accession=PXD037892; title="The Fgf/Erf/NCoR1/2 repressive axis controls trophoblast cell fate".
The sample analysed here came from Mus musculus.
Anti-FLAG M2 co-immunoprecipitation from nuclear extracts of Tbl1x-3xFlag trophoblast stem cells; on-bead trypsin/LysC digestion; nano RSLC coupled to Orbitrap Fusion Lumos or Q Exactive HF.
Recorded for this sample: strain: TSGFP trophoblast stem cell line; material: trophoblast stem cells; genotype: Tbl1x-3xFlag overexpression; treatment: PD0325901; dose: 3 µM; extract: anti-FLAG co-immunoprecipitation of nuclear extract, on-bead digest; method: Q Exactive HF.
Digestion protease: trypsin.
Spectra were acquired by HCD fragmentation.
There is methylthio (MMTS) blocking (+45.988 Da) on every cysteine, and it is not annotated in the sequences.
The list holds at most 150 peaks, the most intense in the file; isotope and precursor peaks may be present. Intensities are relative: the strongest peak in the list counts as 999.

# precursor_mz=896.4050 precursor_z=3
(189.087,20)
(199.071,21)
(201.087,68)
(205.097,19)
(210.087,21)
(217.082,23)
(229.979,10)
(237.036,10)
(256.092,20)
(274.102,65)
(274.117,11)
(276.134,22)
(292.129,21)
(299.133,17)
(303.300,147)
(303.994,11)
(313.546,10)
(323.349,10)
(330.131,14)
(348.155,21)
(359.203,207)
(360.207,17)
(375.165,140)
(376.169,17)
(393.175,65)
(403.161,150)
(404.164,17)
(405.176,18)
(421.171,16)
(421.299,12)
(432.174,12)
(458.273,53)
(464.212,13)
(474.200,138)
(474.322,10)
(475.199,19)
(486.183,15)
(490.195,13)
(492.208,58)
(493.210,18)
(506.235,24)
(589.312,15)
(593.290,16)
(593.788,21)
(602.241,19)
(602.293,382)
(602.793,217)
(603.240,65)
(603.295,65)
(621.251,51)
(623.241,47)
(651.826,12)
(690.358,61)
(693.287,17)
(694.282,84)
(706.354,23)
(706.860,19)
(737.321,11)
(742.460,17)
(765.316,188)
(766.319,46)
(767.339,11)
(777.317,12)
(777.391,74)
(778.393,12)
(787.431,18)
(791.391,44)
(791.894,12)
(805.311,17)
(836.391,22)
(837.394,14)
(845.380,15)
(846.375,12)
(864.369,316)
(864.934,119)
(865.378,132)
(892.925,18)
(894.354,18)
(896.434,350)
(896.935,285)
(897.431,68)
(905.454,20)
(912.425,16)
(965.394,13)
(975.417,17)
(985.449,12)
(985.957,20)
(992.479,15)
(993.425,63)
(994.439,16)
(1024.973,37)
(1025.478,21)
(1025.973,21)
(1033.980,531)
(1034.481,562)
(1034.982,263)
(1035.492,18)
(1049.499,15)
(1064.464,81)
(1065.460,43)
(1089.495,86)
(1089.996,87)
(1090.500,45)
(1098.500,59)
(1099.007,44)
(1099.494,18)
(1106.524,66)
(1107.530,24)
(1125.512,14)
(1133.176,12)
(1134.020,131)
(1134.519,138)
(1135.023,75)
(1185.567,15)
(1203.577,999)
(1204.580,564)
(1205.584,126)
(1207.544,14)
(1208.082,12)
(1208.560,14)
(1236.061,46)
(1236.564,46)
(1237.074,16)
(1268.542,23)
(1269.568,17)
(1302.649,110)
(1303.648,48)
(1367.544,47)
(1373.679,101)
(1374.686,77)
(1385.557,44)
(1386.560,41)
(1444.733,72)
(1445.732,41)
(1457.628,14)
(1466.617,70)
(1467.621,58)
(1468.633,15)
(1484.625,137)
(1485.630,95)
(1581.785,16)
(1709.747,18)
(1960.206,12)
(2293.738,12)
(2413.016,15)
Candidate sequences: {"ESGFAEPGESDHAAVPGGSQSTMVPSR": "almost certain"}
Modified residues: none
Molecular formula: C111H171N33O43S
Calculated mass: 2686.1929 Da
Error: +0.1 ppm
Explained intensity: 72%
Bonds covered: 20 of 26
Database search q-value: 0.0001
From protein: Germinal-center associated nuclear protein (Mcm3ap, Q9WUU9)
Location: 357-383
Neutral mass: 2686.193 Da
Residues whose order the peaks leave open: E1-S2, G8-D11, P25-R27
Peaks accounted for: y3 (359.203), y4 (458.273), y5 (589.312), y6 (690.358), y7 (777.391), y8 (905.454), y9 (992.479), y10 (1049.499), y11 (1106.524), y12 (1203.577), y12^2+ (602.293), y13 (1302.649), y13^2+ (651.826), y14 (1373.679), y15 (1444.733), y16 (1581.785), y16^2+ (791.391), y20^2+ (985.449), y21^2+ (1033.980), y22^2+ (1098.500), y23^2+ (1134.020), y24^2+ (1207.544), y25^2+ (1236.061), b2 (217.082), b3 (274.102), b4 (421.171), b5 (492.208), b6 (621.251), b14 (1385.557), b14^2+ (693.287), b15 (1484.625), y11-NH3 (1089.495), y12-H2O (1185.567), y12-H2O^2+ (593.290), y21-H2O^2+ (1024.973), y23-NH3^2+ (1125.512), b2-H2O (199.071), b3-H2O (256.092), b4-H2O (403.161), b5-H2O (474.200), b6-H2O (603.240), b14-H2O (1367.544), b15-H2O (1466.617), a2 (189.087), a4 (393.175), a5 (464.212), internal AE (201.087), internal GF (205.097), internal SGF-H2O (274.117), internal GFA (276.134), internal SGF (292.129), internal PGGS (299.133), internal FAE (348.155), internal GFAE (405.176), internal PGESD (486.183), internal PGESDH (623.241), y3 isotope (360.207), b4-H2O isotope (404.164), b5-H2O isotope (475.199), b5 isotope (493.210), y12-H2O^2+ isotope (593.788), y12^2+ isotope (602.793), y12^2+ 2nd isotope (603.295), y7 isotope (778.393), y16^2+ isotope (791.894), y20^2+ isotope (985.957), y21-H2O^2+ isotope (1025.478), y21-H2O^2+ 2nd isotope (1025.973), y21^2+ isotope (1034.481), y21^2+ 2nd isotope (1034.982), y21^2+ 3rd isotope (1035.492), y11-NH3 isotope (1090.500), y22^2+ isotope (1099.007), y11 isotope (1107.530), y23^2+ isotope (1134.519), y23^2+ 2nd isotope (1135.023), y12 isotope (1204.580), y12 2nd isotope (1205.584), y25^2+ isotope (1236.564), y25^2+ 2nd isotope (1237.074), y13 isotope (1303.648), y14 isotope (1374.686), b14 isotope (1386.560), y15 isotope (1445.732), b15-H2O isotope (1467.621), b15-H2O 2nd isotope (1468.633), b15 isotope (1485.630)